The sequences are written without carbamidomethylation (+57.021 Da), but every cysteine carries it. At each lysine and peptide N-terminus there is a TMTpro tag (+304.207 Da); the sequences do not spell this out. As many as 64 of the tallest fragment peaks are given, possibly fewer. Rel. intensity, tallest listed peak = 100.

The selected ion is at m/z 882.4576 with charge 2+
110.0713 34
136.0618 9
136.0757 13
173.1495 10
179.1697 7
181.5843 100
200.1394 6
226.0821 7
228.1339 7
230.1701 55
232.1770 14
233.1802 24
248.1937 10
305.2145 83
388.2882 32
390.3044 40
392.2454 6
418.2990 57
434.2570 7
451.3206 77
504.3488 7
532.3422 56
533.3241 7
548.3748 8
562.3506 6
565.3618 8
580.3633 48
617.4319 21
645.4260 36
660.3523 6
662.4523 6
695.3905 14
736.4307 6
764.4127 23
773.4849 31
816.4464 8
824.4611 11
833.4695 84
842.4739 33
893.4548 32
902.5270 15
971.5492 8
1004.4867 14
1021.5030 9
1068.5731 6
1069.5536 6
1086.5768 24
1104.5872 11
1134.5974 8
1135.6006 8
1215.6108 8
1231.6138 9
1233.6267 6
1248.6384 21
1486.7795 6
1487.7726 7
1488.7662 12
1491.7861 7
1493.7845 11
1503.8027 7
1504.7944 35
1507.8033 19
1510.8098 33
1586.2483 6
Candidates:
* LNLQES[Phospho]DEK	0.99
Mods: phosphorylation on S6; Theoretical neutral mass: 1762.8999 Da; Mass error: +0.4 ppm; Matched intensity: 53%; Backbone bonds with an ion: 8 of 8; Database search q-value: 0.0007; Organism: Plasmodium falciparum; Residues whose order the peaks leave open: none
Peak labels:
- y1+, 451.32
- y2+, 580.36
- y3+, 695.39
- b1+, 418.30
- b2+, 532.34
- b3+, 645.43
- b4+, 773.48
- b5+, 902.53
- y2-H2O+, 562.35
- y4-H3PO4+, 764.41
- y5-H3PO4+, 893.45
- y7-H3PO4+, 1134.60
- y8-H3PO4+, 1248.64
- b6-H3PO4+, 971.55
- b7-H3PO4+, 1086.58
- b8-H3PO4+, 1215.61
- a1+, 390.30
- a2+, 504.35
- a3+, 617.43
- prec-H3PO4++, 833.47
- internal-NL-CO, 200.14
- internal-NL, 228.13
- tag ion, 305.21
- y7-H3PO4+ 13C, 1135.60

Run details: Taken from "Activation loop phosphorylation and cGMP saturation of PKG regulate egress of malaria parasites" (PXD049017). Source organism: Plasmodium falciparum 3D7. Sample details: strain: 3D7; material: schizonts; treatment: compound 2 for 2 h then washout for 15 min; extract: phosphopeptides (SMOAC TiO2 and Fe-NTA), high pH reversed-phase fraction; tmt mix: PKG-GFP control, pkg T695A and pkg T695E lines (rapamycin treated), 3 biological x 2 technical replicates; fraction: 4. Enzymatic digestion was performed using trypsin. Instrument and fragmentation method: Orbitrap Eclipse, HCD.